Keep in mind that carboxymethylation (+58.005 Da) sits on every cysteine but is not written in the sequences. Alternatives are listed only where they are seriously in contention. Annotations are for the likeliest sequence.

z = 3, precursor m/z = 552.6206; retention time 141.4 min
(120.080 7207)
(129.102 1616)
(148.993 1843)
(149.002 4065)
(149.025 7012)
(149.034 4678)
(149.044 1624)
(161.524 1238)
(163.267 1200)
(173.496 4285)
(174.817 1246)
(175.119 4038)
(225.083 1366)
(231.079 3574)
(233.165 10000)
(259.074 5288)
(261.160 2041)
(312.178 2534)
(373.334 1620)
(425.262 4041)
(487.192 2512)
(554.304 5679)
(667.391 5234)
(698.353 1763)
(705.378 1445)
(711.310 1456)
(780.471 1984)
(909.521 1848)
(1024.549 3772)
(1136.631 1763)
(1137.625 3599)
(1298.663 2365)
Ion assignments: a2 = 233.165, imm F = 120.080, y4 = 554.304, PC internal = 259.074, y5 = 667.391, y3 = 425.262, y1 = 175.119, y8 = 1024.549, y9 = 1137.625, PC-CO internal = 231.079, y2 = 312.178, b2 = 261.160, y6 = 780.471, y7 = 909.521, y11++ = 698.353
Assignment: IFPCLDELLEIHR
P(correct): 99%
Mods: only the fixed ones | Formula: C75H118N18O22S | Mass error: +0.7 ppm | Matched intensity: 60% | Bonds covered: 10 of 12

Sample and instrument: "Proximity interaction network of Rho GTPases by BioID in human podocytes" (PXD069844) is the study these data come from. Sample: Homo sapiens. Sample details: material: immortalized podocytes, streptavidin pulldown. The protease here was trypsin. The spectra were recorded on Orbitrap Fusion.